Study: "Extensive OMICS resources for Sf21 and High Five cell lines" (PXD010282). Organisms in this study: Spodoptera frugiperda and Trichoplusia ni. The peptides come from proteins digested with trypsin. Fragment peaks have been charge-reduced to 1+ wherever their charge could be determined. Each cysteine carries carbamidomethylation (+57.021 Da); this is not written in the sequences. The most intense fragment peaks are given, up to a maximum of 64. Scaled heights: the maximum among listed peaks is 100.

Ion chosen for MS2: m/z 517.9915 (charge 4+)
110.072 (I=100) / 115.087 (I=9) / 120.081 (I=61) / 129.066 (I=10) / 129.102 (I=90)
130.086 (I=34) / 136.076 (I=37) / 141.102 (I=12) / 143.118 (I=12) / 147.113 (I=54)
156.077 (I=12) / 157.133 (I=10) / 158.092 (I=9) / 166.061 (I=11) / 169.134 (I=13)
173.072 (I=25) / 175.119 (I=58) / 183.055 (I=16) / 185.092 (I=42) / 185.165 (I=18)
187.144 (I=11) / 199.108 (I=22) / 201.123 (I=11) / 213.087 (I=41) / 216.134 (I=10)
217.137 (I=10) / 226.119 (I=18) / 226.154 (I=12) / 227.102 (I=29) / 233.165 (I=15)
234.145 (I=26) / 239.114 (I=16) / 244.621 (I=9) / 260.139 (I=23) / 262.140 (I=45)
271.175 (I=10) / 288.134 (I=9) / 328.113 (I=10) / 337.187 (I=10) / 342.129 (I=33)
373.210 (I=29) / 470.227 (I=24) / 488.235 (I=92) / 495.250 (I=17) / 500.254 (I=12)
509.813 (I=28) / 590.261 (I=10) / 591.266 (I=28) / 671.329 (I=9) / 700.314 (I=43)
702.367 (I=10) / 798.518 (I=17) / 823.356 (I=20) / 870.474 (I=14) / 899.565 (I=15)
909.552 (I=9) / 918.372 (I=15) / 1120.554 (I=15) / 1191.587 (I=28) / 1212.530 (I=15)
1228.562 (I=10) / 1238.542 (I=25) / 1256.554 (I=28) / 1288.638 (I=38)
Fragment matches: y1 +K at 147.113, y2 +D at 262.140, y4 +PE at 488.235, y4++ at 244.621, y6 +PD at 700.314, b2 +KP at 226.154, b4 +ED at 470.227, b10 at 1256.554, y1-H2O at 129.102, y1-NH3 at 130.086, b3-H2O at 337.187, b4-NH3++ at 227.102, b10-H2O at 1238.542, a10 at 1228.562, int. PED at 342.129
Interpretation: KPEDW[Oxidation]DDRPTIPDPEDK 30%; alternatively KPEDWDDRP[Oxidation]TIPDPEDK 10%
These differ only in where the modification sits.
Measured neutral mass: 2067.937 Da